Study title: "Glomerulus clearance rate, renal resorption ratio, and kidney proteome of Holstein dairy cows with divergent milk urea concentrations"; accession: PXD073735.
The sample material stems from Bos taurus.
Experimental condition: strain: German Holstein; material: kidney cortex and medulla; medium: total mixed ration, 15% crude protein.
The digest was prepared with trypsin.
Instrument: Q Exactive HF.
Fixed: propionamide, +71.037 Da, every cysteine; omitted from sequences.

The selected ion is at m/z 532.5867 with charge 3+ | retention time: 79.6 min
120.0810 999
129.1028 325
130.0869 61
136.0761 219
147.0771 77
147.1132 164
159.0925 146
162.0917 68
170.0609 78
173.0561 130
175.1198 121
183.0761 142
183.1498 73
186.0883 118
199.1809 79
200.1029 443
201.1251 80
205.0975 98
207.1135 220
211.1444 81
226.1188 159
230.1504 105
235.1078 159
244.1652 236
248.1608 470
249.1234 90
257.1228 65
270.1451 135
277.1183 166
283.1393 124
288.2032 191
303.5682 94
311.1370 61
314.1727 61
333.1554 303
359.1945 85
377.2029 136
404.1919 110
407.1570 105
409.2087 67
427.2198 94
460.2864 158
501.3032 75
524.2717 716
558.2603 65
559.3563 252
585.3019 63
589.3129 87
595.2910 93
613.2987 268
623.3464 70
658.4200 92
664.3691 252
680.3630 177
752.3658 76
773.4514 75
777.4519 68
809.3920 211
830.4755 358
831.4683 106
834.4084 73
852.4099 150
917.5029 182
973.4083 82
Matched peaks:
120.08 → immonium F
129.10 → y1-H2O
130.09 → y1-NH3
147.11 → y1
159.09 → immonium W
230.15 → y2-H2O
248.16 → y2
359.19 → y3-H2O
377.20 → y3
427.22 → internal PLSE
524.27 → y4
558.26 → internal PLSEM
585.30 → a5
595.29 → b5-H2O
613.30 → b5
623.35 → y5
680.36 → y6
852.41 → y8
973.41 → b9
First choice: WPLSEMGDGVFETK (very high, 99%)
Formula: C72H106N16O23S
Mass error: +2.8 ppm
Share of listed intensity explained: 41%
Bond coverage: 8 of 13
Source protein: Glyoxalase domain-containing protein 4 (GLOD4, A0AAF6DM94)
Organism: Bos taurus
Neutral mass: 1594.738 Da
Order not shown by the fragments: W1-E5, G7-D8